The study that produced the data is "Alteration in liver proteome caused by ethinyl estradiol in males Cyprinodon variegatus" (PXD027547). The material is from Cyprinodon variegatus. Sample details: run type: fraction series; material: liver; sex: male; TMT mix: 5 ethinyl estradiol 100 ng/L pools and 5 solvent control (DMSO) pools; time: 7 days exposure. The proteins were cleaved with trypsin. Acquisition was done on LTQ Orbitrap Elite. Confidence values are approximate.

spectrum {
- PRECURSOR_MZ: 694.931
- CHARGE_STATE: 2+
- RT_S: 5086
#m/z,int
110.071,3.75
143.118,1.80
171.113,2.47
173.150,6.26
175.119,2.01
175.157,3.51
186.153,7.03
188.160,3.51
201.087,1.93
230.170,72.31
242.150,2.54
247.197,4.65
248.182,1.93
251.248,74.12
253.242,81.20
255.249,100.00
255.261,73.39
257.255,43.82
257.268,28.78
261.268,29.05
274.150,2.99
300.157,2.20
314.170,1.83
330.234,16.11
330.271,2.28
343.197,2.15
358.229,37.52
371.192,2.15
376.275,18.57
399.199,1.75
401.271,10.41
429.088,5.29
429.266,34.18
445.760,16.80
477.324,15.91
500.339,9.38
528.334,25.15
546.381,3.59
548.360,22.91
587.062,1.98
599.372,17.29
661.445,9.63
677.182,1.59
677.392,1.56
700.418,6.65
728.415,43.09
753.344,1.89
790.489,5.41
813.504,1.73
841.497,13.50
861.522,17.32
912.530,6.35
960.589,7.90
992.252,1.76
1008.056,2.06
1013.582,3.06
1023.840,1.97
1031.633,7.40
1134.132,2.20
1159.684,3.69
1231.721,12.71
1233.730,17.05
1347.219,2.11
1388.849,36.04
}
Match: [+229.1629]-QAVAEIATK[+229.1629] (confidence 99%)
Calculated mass: 1387.8441 Da
Share of listed intensity explained: 45%
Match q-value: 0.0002
Organism: Cyprinodon variegatus
Neutral mass: 1387.847 Da
Peak identities: 230.170 = cleaved tag; 242.150 = internal-AVA; 300.157 = internal-VAE; 314.170 = internal-AEI; 330.234 = a1; 358.229 = b1; 371.192 = internal-AVAE; 376.275 = y1; 401.271 = a2; 429.266 = b2; 477.324 = y2; 500.339 = a3; 528.334 = b3; 548.360 = y3; 599.372 = b4; 661.445 = y4; 700.418 = a5; 728.415 = b5; 790.489 = y5; 813.504 = a6; 841.497 = b6; 861.522 = y6; 912.530 = b7; 960.589 = y7; 1013.582 = b8; 1031.633 = y8; 1388.849 = prec